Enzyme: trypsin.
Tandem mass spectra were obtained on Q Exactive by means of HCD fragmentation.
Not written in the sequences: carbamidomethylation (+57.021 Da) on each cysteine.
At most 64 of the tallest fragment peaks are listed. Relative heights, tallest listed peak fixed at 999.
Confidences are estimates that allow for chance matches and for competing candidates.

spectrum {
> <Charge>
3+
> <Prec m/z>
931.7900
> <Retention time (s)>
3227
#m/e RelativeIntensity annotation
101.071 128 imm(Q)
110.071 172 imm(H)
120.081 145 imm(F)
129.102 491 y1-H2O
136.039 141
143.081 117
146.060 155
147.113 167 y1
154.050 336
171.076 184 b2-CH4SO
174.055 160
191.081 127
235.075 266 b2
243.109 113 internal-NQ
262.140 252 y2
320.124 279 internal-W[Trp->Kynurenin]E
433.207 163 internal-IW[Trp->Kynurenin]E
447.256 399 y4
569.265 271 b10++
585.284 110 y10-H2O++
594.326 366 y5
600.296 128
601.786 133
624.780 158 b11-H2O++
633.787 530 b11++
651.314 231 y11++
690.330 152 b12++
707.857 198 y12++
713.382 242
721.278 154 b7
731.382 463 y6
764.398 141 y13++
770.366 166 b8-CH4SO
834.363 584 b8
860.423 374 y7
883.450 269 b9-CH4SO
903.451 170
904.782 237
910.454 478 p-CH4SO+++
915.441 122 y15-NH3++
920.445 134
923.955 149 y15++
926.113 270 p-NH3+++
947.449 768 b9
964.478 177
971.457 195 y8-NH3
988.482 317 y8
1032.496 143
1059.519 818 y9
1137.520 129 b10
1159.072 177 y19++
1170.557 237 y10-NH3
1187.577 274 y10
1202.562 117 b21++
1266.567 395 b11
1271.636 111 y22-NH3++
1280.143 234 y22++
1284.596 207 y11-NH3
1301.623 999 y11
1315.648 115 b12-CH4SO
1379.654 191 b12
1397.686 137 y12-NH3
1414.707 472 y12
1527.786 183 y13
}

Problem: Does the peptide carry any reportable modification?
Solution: Yes, this peptide carries oxidation on M2 and oxidation to kynurenine on W10.

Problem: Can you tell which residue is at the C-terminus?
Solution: Lysine [K].

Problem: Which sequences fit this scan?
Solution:
1) SM[Oxidation]GGKEDLIW[Trp->Kynurenin]ELLNQAQEHFGKDK	good, 90%

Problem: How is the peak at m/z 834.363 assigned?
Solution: m/z 834.363: b8, the first 8 residues (SMGGKEDL), charge 1+.

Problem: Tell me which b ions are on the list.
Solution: b2, b7, b8, b9, b10, b11, b12 and b21.

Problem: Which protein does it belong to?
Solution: Serotransferrin (TF, P02787), residues 274 to 297.

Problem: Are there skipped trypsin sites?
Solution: The enzyme failed to cut after K5 and K22, giving a count of 2.